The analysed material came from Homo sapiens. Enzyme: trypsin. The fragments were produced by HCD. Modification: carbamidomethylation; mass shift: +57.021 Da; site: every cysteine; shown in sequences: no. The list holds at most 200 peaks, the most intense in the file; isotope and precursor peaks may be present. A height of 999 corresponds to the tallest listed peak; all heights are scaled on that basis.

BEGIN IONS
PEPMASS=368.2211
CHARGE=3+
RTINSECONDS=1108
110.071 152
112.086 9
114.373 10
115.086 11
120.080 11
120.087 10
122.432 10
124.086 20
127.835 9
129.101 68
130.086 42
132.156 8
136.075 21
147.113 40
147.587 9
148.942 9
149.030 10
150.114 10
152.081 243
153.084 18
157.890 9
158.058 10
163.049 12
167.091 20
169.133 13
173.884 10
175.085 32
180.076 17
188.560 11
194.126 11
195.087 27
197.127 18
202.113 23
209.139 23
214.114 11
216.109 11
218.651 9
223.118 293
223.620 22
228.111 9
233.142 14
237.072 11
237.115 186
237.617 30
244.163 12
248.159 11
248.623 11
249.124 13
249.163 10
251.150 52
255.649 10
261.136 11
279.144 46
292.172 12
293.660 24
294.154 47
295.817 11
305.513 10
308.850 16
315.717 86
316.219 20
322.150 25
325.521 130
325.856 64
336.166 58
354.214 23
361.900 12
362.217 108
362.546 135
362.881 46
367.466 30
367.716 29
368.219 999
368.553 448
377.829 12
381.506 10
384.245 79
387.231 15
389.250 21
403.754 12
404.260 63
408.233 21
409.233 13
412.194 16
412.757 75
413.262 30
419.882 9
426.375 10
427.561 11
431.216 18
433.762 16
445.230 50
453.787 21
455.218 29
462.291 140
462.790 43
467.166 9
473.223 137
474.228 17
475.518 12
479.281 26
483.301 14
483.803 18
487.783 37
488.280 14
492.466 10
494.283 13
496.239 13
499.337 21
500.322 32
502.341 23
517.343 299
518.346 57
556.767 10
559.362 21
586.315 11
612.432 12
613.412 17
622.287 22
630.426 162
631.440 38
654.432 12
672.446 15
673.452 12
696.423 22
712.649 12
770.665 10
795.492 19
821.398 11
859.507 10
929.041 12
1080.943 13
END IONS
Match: (+42.01)-HVGHLLRTK
ID confidence: firm
Alternative assignments: none
Modifications: acetylation on the N-terminus
Monoisotopic mass: 1101.6407 Da
Protein: Glutathione synthetase (GSS, P48637)
Organism: Homo sapiens
Measured neutral mass: 1101.641 Da
Peak assignments: 368.219 is parent^3; 368.553 is parent^3 13C; 517.343 is y4; 152.081 is a1; 237.115 is b4^2; 630.426 is y5; 110.071 is immonium H; 462.291 is y8^2; 473.223 is b4; 362.546 is parent-NH3^3; 362.217 is parent-H2O^3; 315.717 is y5^2; 384.245 is y6^2; 412.757 is y7^2; 129.101 is y1-H2O; 404.260 is y3; 336.166 is b3; 518.346 is y4 13C; 251.150 is a2; 445.230 is a4; 294.154 is internal VGH; 279.144 is b2; 362.881 is parent-NH3^3 13C; 462.790 is y8^2 13C; 130.086 is y1-NH3; 147.113 is y1; 500.322 is y4-NH3; 413.262 is y7^2 13C; 237.617 is b4^2 13C; 455.218 is b4-H2O; 195.087 is internal GH; 293.660 is b5^2; 499.337 is y4-H2O; 167.091 is internal GH-CO; 316.219 is y5^2 13C; 153.084 is a1 13C; 474.228 is b4 13C; 180.076 is b1; 387.231 is y3-NH3; 403.754 is y7-H2O^2; 248.159 is y2; 261.136 is b2-H2O; 112.086 is immonium R-NH3; 228.111 is b4-H2O^2